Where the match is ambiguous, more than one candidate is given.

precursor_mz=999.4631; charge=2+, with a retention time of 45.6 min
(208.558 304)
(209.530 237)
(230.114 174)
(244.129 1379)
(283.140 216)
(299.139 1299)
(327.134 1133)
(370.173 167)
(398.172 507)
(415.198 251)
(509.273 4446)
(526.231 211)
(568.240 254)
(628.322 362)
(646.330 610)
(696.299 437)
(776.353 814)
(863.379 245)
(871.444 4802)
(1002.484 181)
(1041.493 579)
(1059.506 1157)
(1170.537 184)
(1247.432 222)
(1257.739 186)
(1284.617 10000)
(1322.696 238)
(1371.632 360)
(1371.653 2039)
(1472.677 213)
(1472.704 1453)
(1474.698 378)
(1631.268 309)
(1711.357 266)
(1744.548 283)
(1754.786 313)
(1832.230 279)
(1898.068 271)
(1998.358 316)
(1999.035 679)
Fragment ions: 244.129 y2 +PQ, 509.273 y5 +PPA, 646.330 y6 +H, 871.444 y8 +PQ, 1002.484 y9 +M, 1059.506 y10 +G, 1284.617 y12 +PQ, 1371.653 y13 +S, 1472.704 y14 +T, 327.134 b2 +YY, 398.172 b3 +A, 526.231 b4 +Q, 1754.786 b16, 1170.537 y11-NH3, 696.299 b6-H2O, 299.139 a2, 370.173 a3, 230.114 internal-QT, 283.140 internal-PQG, 628.322 internal-PQHPPA
Candidate peptides:
1. YYAQTSPQGMPQHPPAPQ 99%
Modified residues: none | Precursor mass error: +0.8 ppm | Share of listed intensity explained: 82% | Bonds covered: 11 of 17 | From protein: Far upstream element-binding protein 1 (FUBP1, Q96AE4) | Position in protein: 625-642 | Precursor neutral mass: 1996.912 Da | Order not shown by the fragments: P7-Q8, P11-Q12, P14-A16, P17-Q18

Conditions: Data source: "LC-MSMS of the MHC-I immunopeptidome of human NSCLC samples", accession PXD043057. Source species: Homo sapiens. Experimental condition: material: lung tumor tissue; clinical group: non-small cell lung carcinoma; extract: MHC class I immunoprecipitation (W6/32), eluted peptides. The analysis was done without digesting the sample with a protease. Data acquired on orbitrap.